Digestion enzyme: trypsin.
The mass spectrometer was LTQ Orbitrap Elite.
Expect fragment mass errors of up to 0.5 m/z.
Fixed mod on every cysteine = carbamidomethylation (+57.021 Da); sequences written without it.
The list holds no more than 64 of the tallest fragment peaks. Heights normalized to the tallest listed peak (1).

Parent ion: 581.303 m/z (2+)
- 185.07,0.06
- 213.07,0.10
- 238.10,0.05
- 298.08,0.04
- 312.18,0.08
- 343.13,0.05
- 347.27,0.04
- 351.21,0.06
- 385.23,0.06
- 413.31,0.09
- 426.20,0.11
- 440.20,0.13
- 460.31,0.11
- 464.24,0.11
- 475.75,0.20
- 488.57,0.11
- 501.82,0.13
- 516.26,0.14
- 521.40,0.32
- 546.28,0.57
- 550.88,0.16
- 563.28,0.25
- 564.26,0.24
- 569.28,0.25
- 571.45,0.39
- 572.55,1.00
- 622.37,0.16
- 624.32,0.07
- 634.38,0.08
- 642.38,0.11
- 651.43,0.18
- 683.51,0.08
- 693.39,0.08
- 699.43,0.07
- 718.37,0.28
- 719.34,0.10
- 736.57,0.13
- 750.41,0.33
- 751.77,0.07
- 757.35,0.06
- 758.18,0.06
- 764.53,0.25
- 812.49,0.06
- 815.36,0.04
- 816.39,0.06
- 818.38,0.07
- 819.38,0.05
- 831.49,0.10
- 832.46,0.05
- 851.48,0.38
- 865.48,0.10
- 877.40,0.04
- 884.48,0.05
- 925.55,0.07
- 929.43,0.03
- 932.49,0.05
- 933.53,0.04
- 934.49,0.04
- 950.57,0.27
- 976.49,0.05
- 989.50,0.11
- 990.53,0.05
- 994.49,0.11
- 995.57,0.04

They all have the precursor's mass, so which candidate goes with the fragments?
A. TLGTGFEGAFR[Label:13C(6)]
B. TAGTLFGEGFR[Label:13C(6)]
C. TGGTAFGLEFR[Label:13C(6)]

Candidate B. Matched b and y fragment ions: 0 for A, 6 for B and 1 for C.

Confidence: very high
Labelled peaks: 385.23: y3, 571.45: y5, 718.37: y6, 831.49: y7, 932.49: y8, 989.50: y9, 426.20: b5-H2O, 816.39: b9-H2O, 572.55: prec-H2O++, 719.34: y6 iso1, 832.46: y7 iso1, 933.53: y8 iso1, 990.53: y9 iso1